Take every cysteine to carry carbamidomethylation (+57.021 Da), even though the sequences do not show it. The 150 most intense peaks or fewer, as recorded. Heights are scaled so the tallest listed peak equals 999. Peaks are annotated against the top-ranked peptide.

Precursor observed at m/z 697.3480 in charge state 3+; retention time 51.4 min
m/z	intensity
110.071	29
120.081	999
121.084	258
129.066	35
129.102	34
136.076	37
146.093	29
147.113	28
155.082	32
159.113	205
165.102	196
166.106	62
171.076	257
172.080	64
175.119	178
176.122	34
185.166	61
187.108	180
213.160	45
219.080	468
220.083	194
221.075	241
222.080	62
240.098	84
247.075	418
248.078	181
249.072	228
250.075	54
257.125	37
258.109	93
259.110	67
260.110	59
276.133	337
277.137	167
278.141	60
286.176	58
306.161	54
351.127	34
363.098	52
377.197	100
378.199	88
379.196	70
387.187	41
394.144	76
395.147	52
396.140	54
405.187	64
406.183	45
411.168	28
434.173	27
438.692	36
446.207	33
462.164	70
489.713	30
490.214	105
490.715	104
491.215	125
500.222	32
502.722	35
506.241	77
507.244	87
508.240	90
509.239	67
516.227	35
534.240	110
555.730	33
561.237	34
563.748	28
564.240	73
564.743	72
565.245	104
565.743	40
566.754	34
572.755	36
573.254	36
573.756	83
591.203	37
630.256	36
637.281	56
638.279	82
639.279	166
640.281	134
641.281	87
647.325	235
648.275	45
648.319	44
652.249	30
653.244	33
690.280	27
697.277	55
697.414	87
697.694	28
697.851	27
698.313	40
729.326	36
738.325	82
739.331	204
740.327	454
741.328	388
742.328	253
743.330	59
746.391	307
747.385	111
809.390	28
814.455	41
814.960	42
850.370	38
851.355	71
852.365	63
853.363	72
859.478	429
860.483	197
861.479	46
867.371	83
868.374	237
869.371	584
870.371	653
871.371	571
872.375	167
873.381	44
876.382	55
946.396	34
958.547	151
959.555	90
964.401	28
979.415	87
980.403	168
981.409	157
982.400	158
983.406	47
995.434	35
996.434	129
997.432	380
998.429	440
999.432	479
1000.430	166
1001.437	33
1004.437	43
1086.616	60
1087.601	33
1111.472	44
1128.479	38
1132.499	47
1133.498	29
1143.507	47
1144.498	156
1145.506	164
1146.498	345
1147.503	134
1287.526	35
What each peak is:
| m/z | ion |
|---|---|
| 129.102 | y1-H2O |
| 147.113 | y1 |
| 159.113 | a2 |
| 187.108 | b2 |
| 286.176 | b3 |
| 387.187 | y3-H2O |
| 446.207 | b4 |
| 516.227 | y4-H2O |
| 534.240 | y4 |
| 630.256 | b6-H2O |
| 647.325 | y5 |
| 729.326 | b7-H2O |
| 746.391 | y6 |
| 859.478 | y7 |
| 860.483 | y7 13C |
| 861.479 | y7 13C2 |
| 876.382 | b8 |
| 958.547 | y8 |
| 959.555 | y8 13C |
| 1004.437 | b9 |
| 1132.499 | b10 |
| 1133.498 | b10 13C |
Candidate: SVVCSDVEQQVIVIEEEK
Match probability: 0.99
Not ruled out: none
Explained intensity: 13%
Backbone bonds with an ion: 11 of 17
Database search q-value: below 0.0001
Protein: Probable ATP-dependent RNA helicase DDX46 (DDX46, Q7L014)
Location: 587-604
Neutral mass: 2089.022 Da

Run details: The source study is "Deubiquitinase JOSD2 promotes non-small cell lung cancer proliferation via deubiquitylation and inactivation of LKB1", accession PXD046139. Sample species: Homo sapiens. Conditions of this sample: material: cell lysate affinity pull-down. enzyme=trypsin. Data were collected with HCD fragmentation on Q Exactive Plus.